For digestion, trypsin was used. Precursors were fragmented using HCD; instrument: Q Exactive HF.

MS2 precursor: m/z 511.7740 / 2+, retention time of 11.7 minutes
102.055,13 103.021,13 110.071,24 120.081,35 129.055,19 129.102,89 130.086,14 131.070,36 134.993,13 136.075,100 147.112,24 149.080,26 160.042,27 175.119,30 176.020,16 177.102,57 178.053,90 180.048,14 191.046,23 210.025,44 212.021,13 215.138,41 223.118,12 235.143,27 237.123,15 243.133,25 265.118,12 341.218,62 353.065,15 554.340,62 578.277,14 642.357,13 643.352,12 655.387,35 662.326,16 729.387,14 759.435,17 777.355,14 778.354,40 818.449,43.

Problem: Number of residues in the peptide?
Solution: 9 residues in total.

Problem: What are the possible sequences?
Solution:
- GFYTPRPGK	99%

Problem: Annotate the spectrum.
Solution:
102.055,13 [unknown] 103.021,13 [unknown] 110.071,24 [unknown] 120.081,35 [imm. F] 129.055,19 [unknown] 129.102,89 [y1-18] 130.086,14 [y1-17] 131.070,36 [unknown] 134.993,13 [unknown] 136.075,100 [imm. Y] 147.112,24 [y1] 149.080,26 [unknown] 160.042,27 [unknown] 175.119,30 [unknown] 176.020,16 [unknown] 177.102,57 [a2] 178.053,90 [unknown] 180.048,14 [unknown] 191.046,23 [unknown] 210.025,44 [unknown] 212.021,13 [unknown] 215.138,41 [unknown] 223.118,12 [unknown] 235.143,27 [unknown] 237.123,15 [unknown] 243.133,25 [unknown] 265.118,12 [unknown] 341.218,62 [unknown] 353.065,15 [unknown] 554.340,62 [y5] 578.277,14 [unknown] 642.357,13 [unknown] 643.352,12 [unknown] 655.387,35 [y6] 662.326,16 [unknown] 729.387,14 [unknown] 759.435,17 [unknown] 777.355,14 [unknown] 778.354,40 [unknown] 818.449,43 [y7].

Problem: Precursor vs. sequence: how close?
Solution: Calculation gives m/z 511.7745, hence an error of -1.0 ppm.

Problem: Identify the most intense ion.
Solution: m/z 136.075 is due to imm. Y, that is, the immonium ion of tyrosine.

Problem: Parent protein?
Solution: E3 ubiquitin-protein ligase UBR5 (Ubr5, Q80TP3), residues 2505 to 2513.

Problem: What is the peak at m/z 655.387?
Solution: The peak at m/z 655.387 belongs to y6, i.e. the last 6 residues (TPRPGK), charge 1+.